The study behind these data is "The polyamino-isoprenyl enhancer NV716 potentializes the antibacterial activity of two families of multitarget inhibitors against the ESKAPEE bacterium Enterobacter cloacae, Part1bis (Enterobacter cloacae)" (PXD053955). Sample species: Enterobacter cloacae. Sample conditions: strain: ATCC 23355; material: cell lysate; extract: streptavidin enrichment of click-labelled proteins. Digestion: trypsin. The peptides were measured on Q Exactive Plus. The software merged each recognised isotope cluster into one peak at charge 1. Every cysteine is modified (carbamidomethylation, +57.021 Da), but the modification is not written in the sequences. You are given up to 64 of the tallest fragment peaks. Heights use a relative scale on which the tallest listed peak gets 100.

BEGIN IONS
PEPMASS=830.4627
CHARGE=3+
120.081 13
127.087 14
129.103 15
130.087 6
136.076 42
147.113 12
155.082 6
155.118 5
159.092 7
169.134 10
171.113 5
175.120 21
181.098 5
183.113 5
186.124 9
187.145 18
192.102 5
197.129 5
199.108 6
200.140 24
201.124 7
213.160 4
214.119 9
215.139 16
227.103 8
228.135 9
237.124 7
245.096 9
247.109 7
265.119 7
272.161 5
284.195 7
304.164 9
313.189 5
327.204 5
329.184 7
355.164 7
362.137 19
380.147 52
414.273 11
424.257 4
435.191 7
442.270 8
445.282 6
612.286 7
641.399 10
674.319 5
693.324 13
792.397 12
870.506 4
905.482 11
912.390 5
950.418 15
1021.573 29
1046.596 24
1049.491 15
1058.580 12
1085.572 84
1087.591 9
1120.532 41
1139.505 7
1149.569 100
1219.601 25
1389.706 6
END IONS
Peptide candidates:
* TLAPEQWAKPLPVTSGATPVLNAK - strong
Modifications: none; Formula: C114H185N29O33; Calculated mass: 2488.3690 Da; Precursor error: -1.1 ppm; Intensity explained: 16%; Cleavages seen: 6 of 23; Residues whose order the peaks leave open: T1-L2, A3-V13, T14-S15, G16-T18, P19-V20, L21-A23
Assigned peaks:
| m/z | ion |
|---|---|
| 129.10 | y1-H2O |
| 130.09 | y1-NH3 |
| 147.11 | y1 |
| 159.09 | W immonium |
| 187.15 | a2 |
| 197.13 | b2-H2O |
| 200.14 | y2-H2O |
| 201.12 | y2-NH3 |
| 215.14 | b2 |
| 445.28 | y4 |
| 641.40 | y6 |
| 870.51 | y9 |
| 1058.58 | y11 |